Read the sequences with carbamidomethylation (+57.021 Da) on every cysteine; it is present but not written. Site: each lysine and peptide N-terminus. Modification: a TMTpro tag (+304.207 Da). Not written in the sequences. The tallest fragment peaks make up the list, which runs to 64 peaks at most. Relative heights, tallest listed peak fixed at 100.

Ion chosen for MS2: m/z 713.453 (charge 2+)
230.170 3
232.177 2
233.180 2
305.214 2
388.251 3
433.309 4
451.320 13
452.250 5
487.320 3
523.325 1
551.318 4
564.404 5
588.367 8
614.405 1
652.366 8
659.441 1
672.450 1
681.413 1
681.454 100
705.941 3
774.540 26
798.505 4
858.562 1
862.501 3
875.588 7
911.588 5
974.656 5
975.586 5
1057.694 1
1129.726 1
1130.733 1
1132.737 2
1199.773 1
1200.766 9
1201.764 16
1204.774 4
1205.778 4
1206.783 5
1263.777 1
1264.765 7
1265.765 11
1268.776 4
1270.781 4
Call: M[+15.9949]VTPLIK (confidence 0.98)
Modified residues: oxidation on M1; Bond coverage: 5 of 6; Protein: CDP-diacylglycerol--glycerol-3-phosphate 3-phosphatidyltransferase, mitochondrial (Pgs1, Q8BHF7); Residues: 544-550; Organism: Mus musculus; Order taken from the database: P4-L5
Assignments:
mz,ion
305.214,intact tag
433.309,y1-18
451.320,y1
452.250,b1
487.320,b2-64
523.325,a2
551.318,b2
564.404,y2
588.367,b3-64
652.366,b3
681.454,p-64^2+
774.540,y4
798.505,b5-64
858.562,y5-17
862.501,b5
875.588,y5
911.588,b6-64
974.656,y6
975.586,b6

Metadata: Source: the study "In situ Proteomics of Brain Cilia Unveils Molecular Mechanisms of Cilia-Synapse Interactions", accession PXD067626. Source species: Mus musculus. Experimental condition: extract: streptavidin-enriched biotinylated proteins; fraction: fraction 11. The protease here was trypsin. Fragmentation technique: HCD.